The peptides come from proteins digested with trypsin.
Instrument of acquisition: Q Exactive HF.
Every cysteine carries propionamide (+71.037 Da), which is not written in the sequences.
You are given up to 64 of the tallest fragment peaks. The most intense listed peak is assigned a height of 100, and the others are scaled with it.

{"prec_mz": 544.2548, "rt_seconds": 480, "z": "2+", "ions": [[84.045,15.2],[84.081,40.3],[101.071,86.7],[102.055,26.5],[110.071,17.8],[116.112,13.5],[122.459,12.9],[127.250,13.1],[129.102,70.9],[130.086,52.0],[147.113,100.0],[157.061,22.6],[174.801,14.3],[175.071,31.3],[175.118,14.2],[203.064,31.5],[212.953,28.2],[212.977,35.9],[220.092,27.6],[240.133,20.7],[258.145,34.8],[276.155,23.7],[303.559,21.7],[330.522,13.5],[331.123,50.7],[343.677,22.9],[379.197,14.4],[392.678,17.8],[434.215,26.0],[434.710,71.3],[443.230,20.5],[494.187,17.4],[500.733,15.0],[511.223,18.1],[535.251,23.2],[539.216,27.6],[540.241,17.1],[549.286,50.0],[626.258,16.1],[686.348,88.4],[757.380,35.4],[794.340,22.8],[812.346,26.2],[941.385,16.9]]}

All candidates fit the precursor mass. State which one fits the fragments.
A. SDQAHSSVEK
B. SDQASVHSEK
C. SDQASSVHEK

A. For the b and y ions, the match counts are 15 for A, 12 for B and 12 for C.

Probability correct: 99%
Peak identities:
- 147.113: y1
- 276.155: y2
- 549.286: y5
- 686.348: y6
- 343.677: y6^2
- 757.380: y7
- 379.197: y7^2
- 443.230: y8^2
- 500.733: y9^2
- 203.064: b2
- 331.123: b3
- 539.216: b5
- 626.258: b6
- 812.346: b8
- 941.385: b9
- 129.102: y1-18
- 130.086: y1-17
- 258.145: y2-18
- 434.215: y8-18^2
- 434.710: y8-17^2
- 794.340: b8-18
- 175.071: a2
- 511.223: a5
- 535.251: prec-18^2
- 84.045: immonium E-18
- 84.081: immonium K-17
- 101.071: immonium Q
- 102.055: immonium E
- 110.071: immonium H